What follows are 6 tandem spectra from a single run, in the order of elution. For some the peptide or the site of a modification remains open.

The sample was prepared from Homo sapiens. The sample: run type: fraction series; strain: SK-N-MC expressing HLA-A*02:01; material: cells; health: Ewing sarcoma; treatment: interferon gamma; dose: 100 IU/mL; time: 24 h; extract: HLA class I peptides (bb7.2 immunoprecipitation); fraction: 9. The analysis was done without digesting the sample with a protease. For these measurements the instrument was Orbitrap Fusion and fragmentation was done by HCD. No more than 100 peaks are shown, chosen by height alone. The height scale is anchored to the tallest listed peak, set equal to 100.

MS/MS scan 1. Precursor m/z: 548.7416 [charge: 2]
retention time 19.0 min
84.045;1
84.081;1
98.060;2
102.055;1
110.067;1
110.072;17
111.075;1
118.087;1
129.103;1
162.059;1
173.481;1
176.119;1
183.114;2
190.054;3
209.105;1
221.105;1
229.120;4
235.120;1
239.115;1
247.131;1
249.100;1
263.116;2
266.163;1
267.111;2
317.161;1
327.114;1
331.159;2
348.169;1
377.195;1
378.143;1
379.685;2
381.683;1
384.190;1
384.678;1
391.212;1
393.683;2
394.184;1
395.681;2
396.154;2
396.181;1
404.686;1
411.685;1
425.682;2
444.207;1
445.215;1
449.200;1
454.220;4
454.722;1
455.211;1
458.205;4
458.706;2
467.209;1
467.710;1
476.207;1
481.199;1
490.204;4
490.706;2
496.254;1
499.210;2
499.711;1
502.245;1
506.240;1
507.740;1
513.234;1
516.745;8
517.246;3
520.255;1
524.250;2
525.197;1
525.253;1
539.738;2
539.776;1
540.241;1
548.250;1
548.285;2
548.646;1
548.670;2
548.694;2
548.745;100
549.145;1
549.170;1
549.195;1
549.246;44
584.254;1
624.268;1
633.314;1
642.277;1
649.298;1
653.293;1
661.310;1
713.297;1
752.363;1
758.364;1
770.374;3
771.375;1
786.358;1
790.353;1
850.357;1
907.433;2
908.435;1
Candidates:
#1 [Acetyl]-M[Oxidation]HKEEHEV | near certain, 98%
Labelled peaks: 118.087 [y1], 247.131 [y2], 384.190 [y3], 513.234 [y4], 642.277 [y5], 770.374 [y6], 907.433 [y7], 454.220 [y7++], 190.054 [b1], 327.114 [b2], 455.211 [b3], 584.254 [b4], 713.297 [b5], 850.357 [b6], 425.682 [b6++], 490.204 [b7++], 229.120 [y2-H2O], 624.268 [y5-H2O], 752.363 [y6-H2O], 263.116 [b2-CH4SO], 391.212 [b3-CH4SO], 520.255 [b4-CH4SO], 649.298 [b5-CH4SO], 786.358 [b6-CH4SO], 481.199 [b7-H2O++], 162.059 [a1], 516.745 [precursor-CH4SO++], 539.738 [precursor-H2O++], 548.745 [precursor++], 239.115 [internal EH-CO], 249.100 [internal EH-H2O], 266.163 [internal HK], 267.111 [internal EH], 378.143 [internal EEH-H2O], 396.154 [internal EEH], 524.250 [internal HKEE], 525.197 [internal EEHE], 84.045 [E-H2O immonium], 84.081 [K-NH3 immonium], 102.055 [E immonium], 110.072 [H immonium], 111.075 [H immonium 13C], 454.722 [y7++ 13C], 490.706 [b7++ 13C], 517.246 [precursor-CH4SO++ 13C], 525.253 [internal HKEE 13C], 540.241 [precursor-H2O++ 13C], 771.375 [y6 13C], 908.435 [y7 13C]

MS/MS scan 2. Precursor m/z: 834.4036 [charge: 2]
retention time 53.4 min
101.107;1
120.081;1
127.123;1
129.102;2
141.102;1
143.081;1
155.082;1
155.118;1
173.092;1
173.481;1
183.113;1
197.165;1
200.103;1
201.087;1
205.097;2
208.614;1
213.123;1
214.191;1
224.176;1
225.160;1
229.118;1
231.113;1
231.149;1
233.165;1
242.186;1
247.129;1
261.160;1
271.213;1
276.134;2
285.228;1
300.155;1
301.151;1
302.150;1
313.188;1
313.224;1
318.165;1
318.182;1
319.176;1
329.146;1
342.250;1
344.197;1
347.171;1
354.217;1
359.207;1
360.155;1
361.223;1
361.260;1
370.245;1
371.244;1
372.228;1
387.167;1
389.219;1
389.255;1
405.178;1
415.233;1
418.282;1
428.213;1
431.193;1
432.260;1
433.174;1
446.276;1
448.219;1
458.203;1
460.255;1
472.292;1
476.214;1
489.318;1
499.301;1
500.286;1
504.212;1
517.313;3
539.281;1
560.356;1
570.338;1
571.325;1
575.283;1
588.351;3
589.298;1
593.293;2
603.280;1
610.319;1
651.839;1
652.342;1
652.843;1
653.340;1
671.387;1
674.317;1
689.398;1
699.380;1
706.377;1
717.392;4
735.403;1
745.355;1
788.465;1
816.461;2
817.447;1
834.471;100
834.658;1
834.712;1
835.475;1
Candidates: unknown

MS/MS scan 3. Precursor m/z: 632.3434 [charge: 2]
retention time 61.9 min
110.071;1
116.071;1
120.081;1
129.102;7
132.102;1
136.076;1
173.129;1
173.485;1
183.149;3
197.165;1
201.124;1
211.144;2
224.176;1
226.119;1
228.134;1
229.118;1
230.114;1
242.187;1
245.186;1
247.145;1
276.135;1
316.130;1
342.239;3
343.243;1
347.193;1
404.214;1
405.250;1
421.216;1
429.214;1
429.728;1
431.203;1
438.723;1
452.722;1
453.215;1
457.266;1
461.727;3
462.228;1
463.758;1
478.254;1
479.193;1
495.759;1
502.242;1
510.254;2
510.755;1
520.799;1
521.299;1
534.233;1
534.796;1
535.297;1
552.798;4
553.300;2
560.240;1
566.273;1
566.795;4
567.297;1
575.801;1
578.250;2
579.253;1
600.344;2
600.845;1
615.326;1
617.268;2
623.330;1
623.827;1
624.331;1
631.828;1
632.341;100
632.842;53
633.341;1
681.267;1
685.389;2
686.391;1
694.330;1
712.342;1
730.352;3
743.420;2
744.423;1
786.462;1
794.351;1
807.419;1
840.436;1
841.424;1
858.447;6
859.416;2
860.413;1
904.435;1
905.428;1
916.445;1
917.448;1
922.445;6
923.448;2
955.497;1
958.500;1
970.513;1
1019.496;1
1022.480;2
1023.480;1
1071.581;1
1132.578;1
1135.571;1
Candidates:
#1 KLM[Oxidation]RFDDPLL | very likely, 95%
Labelled peaks: 132.102 [y1], 245.186 [y2], 342.239 [y3], 457.266 [y4], 242.187 [b2], 807.419 [b6], 404.214 [b6++], 922.445 [b7], 461.727 [b7++], 1019.496 [b8], 510.254 [b8++], 1132.578 [b9], 566.795 [b9++], 958.500 [y8-CH4SO], 1071.581 [y9-CH4SO], 224.176 [b2-H2O], 743.420 [b6-CH4SO], 858.447 [b7-CH4SO], 904.435 [b7-H2O], 452.722 [b7-H2O++], 453.215 [b7-NH3++], 955.497 [b8-CH4SO], 600.344 [precursor-CH4SO++], 632.341 [precursor++], 534.233 [internal RFDD], 120.081 [F immonium], 343.243 [y3 13C], 462.228 [b7++ 13C], 510.755 [b8++ 13C], 567.297 [b9++ 13C], 600.845 [precursor-CH4SO++ 13C], 632.842 [precursor++ 13C], 633.341 [precursor++ 13C2], 744.423 [b6-CH4SO 13C], 923.448 [b7 13C]

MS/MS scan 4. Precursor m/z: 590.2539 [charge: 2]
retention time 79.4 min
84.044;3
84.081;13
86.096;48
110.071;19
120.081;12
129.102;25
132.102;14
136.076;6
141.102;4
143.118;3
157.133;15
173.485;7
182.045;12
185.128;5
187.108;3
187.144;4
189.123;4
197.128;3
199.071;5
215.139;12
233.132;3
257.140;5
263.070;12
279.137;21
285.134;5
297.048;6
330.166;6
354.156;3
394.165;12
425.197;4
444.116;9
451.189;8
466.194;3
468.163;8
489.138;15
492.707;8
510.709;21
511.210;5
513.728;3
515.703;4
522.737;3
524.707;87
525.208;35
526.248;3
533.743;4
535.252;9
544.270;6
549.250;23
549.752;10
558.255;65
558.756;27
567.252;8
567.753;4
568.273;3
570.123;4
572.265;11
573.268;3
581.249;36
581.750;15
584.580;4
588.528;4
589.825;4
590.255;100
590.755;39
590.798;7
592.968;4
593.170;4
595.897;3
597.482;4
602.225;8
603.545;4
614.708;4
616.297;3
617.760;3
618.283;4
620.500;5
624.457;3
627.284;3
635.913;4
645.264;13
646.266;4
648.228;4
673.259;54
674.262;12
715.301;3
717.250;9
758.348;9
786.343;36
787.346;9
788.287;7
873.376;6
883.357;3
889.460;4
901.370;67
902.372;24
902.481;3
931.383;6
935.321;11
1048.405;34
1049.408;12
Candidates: unassigned

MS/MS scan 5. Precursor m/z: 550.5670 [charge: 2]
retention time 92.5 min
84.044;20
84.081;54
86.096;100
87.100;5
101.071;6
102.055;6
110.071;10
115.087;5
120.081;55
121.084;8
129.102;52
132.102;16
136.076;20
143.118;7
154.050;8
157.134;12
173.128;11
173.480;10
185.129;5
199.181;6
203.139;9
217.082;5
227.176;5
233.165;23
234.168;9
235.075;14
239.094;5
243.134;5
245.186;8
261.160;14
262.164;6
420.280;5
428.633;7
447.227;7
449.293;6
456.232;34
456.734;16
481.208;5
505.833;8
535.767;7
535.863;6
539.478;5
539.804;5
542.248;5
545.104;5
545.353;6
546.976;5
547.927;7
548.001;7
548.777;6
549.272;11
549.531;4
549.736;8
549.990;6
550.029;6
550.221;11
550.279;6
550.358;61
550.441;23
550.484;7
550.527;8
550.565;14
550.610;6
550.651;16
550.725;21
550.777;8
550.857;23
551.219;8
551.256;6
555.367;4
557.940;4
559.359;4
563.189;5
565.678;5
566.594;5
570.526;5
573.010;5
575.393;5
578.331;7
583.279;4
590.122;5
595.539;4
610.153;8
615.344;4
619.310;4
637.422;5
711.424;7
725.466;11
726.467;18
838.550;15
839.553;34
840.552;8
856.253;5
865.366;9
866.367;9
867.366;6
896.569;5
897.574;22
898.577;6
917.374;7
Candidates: no confident match

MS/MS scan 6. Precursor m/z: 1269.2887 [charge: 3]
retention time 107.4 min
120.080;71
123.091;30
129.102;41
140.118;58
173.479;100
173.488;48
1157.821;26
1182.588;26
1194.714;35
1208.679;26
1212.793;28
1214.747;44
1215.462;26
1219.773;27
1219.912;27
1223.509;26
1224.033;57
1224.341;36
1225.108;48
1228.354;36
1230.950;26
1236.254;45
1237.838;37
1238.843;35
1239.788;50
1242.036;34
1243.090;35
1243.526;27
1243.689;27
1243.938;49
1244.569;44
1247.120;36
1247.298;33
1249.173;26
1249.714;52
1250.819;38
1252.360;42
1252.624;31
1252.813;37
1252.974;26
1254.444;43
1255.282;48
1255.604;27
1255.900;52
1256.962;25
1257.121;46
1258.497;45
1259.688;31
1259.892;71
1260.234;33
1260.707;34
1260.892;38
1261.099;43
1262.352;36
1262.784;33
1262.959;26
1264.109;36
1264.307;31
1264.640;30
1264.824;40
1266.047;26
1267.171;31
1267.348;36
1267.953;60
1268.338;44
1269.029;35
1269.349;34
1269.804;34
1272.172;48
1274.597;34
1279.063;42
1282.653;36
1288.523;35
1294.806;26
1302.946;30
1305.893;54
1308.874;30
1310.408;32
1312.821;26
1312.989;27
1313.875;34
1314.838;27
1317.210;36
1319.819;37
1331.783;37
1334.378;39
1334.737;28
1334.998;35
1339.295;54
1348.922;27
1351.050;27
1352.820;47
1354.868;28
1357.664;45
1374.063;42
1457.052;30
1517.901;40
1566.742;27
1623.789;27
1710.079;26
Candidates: none found